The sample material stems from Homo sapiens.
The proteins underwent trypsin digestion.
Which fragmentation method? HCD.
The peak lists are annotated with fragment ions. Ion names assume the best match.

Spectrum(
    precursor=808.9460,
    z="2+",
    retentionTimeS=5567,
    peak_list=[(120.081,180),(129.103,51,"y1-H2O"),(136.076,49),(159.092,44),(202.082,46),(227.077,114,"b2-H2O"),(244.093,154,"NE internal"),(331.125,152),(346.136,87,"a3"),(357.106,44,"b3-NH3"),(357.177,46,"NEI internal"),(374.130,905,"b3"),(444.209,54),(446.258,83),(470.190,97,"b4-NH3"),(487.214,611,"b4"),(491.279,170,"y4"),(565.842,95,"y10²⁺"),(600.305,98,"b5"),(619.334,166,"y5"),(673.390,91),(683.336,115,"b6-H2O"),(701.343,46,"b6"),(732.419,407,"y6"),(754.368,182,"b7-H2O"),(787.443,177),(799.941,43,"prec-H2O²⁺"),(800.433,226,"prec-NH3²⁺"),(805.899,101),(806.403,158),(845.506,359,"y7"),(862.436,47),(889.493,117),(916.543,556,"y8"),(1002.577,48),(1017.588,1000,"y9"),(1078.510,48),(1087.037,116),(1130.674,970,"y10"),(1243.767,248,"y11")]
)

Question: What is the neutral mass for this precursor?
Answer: Mass (neutral) 1615.877 Da, computed as (m/z − 1.00728) × 2.

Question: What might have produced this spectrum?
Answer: [Carbamyl]-SNEILTAIIQGMRK
Chance of being right: 99%

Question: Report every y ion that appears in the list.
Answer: y4, y5, y6, y7, y8, y9, y10 and y11.

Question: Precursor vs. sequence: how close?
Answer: Taking 808.9431 as the calculated m/z, the error equals +3.6 ppm.

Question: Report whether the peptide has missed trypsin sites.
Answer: 1 skipped, after R13.